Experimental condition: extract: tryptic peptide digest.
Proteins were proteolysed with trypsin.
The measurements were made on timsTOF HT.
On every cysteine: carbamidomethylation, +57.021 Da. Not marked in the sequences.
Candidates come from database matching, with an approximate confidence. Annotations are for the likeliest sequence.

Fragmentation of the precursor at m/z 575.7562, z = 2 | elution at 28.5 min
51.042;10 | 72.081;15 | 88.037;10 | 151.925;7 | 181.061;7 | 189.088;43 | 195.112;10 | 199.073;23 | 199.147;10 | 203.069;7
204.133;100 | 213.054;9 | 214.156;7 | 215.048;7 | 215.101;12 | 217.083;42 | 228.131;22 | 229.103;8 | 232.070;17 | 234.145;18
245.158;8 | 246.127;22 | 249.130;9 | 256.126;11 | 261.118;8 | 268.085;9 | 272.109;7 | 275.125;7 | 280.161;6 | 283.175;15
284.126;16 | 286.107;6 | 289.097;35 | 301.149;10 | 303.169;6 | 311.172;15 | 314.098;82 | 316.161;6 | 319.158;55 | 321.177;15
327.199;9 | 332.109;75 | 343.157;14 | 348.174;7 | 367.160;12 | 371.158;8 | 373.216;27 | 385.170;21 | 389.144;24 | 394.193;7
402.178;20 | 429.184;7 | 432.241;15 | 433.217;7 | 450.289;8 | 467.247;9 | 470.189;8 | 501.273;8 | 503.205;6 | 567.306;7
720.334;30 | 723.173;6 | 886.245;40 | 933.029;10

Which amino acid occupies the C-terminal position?
K, that is, lysine.

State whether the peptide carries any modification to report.
The answer is no.

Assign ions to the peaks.
  204.133 y2+
  319.158 y3+
  432.241 y4+
  720.334 y7+
  217.083 b2+
  332.109 b3+
  301.149 y3-H2O+
  199.073 b2-H2O+
  314.098 b3-H2O+
  470.189 b5-H2O+
  189.088 a2+
  215.101 internal DV
  289.097 internal GAC
  402.178 internal GACL
  72.081 Imm-V

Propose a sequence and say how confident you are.
ESDVGACLDGK
Match confidence: very high, 99%
Competing matches: none

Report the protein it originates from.
Albumin (LOC106041911, A0A8B9EC57, Anser cygnoides), residues 199 to 209.

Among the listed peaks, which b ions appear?
b2 and b3.

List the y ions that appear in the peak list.
y2, y3, y4 and y7.

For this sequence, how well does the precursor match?
The theoretical m/z is 575.7559, which gives an error of +0.6 ppm.